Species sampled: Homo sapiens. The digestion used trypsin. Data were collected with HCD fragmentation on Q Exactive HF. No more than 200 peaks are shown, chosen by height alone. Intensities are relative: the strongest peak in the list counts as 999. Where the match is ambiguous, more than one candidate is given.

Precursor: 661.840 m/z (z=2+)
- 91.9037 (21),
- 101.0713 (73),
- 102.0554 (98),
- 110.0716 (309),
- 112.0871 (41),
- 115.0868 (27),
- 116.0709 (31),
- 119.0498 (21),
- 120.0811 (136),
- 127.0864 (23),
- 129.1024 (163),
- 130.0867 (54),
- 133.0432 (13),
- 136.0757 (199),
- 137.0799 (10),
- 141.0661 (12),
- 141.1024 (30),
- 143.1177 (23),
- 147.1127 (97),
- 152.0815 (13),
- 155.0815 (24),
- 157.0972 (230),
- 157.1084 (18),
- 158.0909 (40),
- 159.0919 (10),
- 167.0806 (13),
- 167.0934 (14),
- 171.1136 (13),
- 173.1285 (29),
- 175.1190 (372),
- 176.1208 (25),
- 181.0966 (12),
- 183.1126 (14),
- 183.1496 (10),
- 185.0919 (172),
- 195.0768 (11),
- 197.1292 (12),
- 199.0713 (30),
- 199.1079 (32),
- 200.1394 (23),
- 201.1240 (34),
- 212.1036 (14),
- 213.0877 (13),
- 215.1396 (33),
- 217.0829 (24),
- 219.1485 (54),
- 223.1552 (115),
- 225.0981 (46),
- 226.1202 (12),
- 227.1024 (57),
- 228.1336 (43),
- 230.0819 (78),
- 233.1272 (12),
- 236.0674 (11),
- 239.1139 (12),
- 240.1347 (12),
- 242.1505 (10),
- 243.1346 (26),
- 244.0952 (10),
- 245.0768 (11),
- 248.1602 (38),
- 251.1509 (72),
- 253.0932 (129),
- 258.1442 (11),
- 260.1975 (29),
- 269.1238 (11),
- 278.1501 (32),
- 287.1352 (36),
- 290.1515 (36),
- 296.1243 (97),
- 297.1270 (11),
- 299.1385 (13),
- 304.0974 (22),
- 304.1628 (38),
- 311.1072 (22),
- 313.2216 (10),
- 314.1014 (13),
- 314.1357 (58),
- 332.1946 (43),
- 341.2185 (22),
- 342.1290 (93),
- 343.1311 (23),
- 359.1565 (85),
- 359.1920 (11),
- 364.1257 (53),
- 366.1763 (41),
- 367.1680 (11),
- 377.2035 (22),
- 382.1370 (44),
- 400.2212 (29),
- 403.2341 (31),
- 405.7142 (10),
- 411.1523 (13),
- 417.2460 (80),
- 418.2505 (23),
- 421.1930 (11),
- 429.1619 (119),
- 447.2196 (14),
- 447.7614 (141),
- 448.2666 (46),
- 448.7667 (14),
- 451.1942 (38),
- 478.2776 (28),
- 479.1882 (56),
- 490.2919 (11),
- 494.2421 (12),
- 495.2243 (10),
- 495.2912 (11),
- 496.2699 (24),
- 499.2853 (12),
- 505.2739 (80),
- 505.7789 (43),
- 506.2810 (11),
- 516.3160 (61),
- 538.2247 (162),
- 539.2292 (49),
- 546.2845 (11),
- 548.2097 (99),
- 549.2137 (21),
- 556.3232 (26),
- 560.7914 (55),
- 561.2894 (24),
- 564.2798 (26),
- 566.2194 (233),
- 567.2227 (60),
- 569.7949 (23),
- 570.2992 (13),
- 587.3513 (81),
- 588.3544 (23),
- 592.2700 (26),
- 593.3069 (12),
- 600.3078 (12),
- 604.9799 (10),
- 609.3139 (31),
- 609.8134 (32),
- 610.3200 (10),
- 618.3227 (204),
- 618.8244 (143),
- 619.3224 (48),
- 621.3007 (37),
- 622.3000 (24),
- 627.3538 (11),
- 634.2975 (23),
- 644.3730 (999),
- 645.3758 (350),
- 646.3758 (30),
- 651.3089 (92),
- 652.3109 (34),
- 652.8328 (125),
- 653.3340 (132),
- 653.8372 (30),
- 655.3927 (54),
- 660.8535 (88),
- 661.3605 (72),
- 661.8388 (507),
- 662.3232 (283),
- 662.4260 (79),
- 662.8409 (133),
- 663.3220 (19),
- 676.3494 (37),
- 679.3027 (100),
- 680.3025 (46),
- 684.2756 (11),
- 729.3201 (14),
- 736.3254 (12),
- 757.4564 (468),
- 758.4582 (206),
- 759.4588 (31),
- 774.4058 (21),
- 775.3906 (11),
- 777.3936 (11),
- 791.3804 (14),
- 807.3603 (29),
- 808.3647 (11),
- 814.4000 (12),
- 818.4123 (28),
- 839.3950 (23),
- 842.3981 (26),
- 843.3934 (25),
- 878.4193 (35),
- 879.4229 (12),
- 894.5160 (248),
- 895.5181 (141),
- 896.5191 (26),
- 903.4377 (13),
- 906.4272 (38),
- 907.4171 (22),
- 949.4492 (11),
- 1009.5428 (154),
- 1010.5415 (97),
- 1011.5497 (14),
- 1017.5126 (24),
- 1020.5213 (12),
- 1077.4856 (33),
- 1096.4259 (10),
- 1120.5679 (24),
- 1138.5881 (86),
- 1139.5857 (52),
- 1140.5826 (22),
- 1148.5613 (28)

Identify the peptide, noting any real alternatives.
#1 SPEDHIGAVLER: near certain, 99%

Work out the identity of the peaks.
175.1190: y1; 304.1628: y2; 417.2460: y3; 516.3160: y4; 587.3513: y5; 644.3730: y6; 757.4564: y7; 894.5160: y8; 447.7614: y8^2+; 1009.5428: y9; 505.2739: y9^2+; 1138.5881: y10; 569.7949: y10^2+; 618.3227: y11^2+; 185.0919: b2; 314.1357: b3; 429.1619: b4; 566.2194: b5; 679.3027: b6; 736.3254: b7; 807.3603: b8; 906.4272: b9; 1148.5613: b11; 157.1084: y1-18; 158.0909: y1-17; 287.1352: y2-17; 400.2212: y3-17; 499.2853: y4-17; 627.3538: y6-17; 496.2699: y9-18^2+; 1120.5679: y10-18; 560.7914: y10-18^2+; 609.3139: y11-18^2+; 609.8134: y11-17^2+; 167.0806: b2-18; 296.1243: b3-18; 411.1523: b4-18; 548.2097: b5-18; 157.0972: a2; 538.2247: a5; 651.3089: a6; 652.8328: precursor-18^2+; 661.8388: precursor^2+; 143.1177: int IG-28; 171.1136: int IG; 199.1079: int PE-28; 215.1396: int LE-28; 217.0829: int ED-28; 223.1552: int HI-28; 225.0981: int DH-28; 227.1024: int PE; 228.1336: int GAV; 242.1505: int IGA; 243.1346: int LE; 245.0768: int ED; 251.1509: int HI; 253.0932: int DH; 341.2185: int IGAV; 342.1290: int PED; 364.1257: int EDH-18; 366.1763: int DHI; 382.1370: int EDH; 479.1882: int PEDH; 592.2700: int PEDHI; 102.0554: E immonium; 110.0716: H immonium; 112.0871: R-17 immonium; 176.1208: y1 isotope; 297.1270: b3-18 isotope; 343.1311: int PED isotope; 418.2505: y3 isotope; 448.2666: y8^2+ isotope; 448.7667: y8^2+ 2nd isotope; 505.7789: y9^2+ isotope; 506.2810: y9^2+ 2nd isotope; 539.2292: a5 isotope; 549.2137: b5-18 isotope; 561.2894: y10-18^2+ isotope; 567.2227: b5 isotope; 570.2992: y10^2+ isotope; 588.3544: y5 isotope; 610.3200: y11-17^2+ isotope; 618.8244: y11^2+ isotope; 619.3224: y11^2+ 2nd isotope; 645.3758: y6 isotope; 646.3758: y6 2nd isotope; 652.3109: a6 isotope; 653.3340: precursor-18^2+ isotope; 653.8372: precursor-18^2+ 2nd isotope; 680.3025: b6 isotope; 758.4582: y7 isotope; 759.4588: y7 2nd isotope; 808.3647: b8 isotope; 895.5181: y8 isotope; 896.5191: y8 2nd isotope; 1010.5415: y9 isotope; 1011.5497: y9 2nd isotope; 1139.5857: y10 isotope; 1140.5826: y10 2nd isotope

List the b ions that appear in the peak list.
b2, b3, b4, b5, b6, b7, b8, b9 and b11.

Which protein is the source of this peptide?
Nucleolar GTP-binding protein 2 (GNL2, Q13823), residues 389 to 400.